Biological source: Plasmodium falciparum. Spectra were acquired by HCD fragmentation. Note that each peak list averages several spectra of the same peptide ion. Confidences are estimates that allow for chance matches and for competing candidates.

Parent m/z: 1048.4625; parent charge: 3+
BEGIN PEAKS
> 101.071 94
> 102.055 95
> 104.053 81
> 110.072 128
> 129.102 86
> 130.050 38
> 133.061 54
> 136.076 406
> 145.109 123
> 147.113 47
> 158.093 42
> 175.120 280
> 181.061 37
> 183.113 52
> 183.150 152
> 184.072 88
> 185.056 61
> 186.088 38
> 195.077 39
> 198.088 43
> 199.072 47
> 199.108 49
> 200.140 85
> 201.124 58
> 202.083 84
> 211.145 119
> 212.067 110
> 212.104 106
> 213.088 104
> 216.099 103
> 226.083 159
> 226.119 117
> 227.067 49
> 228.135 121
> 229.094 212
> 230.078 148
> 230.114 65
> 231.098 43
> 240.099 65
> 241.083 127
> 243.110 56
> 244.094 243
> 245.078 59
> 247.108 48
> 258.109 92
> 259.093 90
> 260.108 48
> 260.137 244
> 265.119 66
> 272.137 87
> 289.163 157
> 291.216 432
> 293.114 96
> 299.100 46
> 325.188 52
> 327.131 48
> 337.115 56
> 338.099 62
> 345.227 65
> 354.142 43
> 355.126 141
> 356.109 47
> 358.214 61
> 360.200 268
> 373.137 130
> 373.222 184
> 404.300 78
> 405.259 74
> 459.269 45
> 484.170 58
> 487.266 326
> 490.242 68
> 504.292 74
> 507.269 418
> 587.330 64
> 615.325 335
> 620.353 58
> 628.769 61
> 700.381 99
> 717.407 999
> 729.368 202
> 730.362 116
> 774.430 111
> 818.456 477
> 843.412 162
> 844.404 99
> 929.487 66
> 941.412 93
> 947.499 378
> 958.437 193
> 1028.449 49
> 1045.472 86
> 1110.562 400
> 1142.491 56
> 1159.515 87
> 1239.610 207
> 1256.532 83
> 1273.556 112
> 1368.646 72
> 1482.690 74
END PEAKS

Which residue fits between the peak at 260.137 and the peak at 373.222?
Gap 113.085: leucine or isoleucine (L/I), residue mass 113.084.

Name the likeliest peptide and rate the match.
(itraq4)-DINQNNDSNNMQENEEYETPIFANR (very strong)

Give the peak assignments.
101.07 immonium Q; 102.06 immonium E; 104.05 immonium M; 136.08 immonium Y; 145.11 whole tag; 158.09 y1-NH3; 175.12 y1; 183.15 int. PI-CO; 184.07 int. SN-H2O; 186.09 int. AN; 199.11 int. TP; 200.14 int. IN-CO; 202.08 int. SN; 211.15 int. PI; 213.09 int. ET-H2O; 216.10 int. EN-CO; 226.08 int. EN-H2O; 228.14 int. IN; 229.09 int. NN; 230.08 int. ND; 230.11 int. QE-CO; 231.10 int. ET; 240.10 int. QE-H2O; 241.08 int. EE-H2O; 243.11 int. NQ; 244.09 int. EN; 258.11 int. QE; 259.09 int. EE; 260.11 int. MQ; 260.14 b1; 265.12 int. EY-CO; 272.14 y2-NH3; 289.16 y2; 293.11 int. EY; 345.23 a2; 355.13 int. ENE-H2O; 358.21 int. PIF; 360.20 y3; 373.14 int. ENE; 373.22 b2; 459.27 a3; 487.27 b3; 490.24 y4-NH3; 507.27 y4; 587.33 a4; 615.33 b4; 620.35 y5; 700.38 y6-NH3; 717.41 y6; 729.37 b5; 730.36 b5 M+1; 818.46 y7; 843.41 b6; 844.40 b6 M+1; 929.49 y8-H2O; 941.41 b7-NH3; 947.50 y8; 958.44 b7; 1028.45 b8-NH3; 1045.47 b8; 1110.56 y9; 1142.49 b9-NH3; 1159.52 b9; 1239.61 y10; 1256.53 b10-NH3; 1273.56 b10; 1368.65 y11; 1482.69 y12

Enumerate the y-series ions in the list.
y1, y2, y3, y4, y5, y6, y7, y8, y9, y10, y11 and y12.

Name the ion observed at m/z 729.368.
You are looking at b5 at m/z 729.368, which corresponds to the first 5 residues (DINQN), charge 1+.

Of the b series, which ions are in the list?
b1, b2, b3, b4, b5, b6, b7, b8, b9 and b10.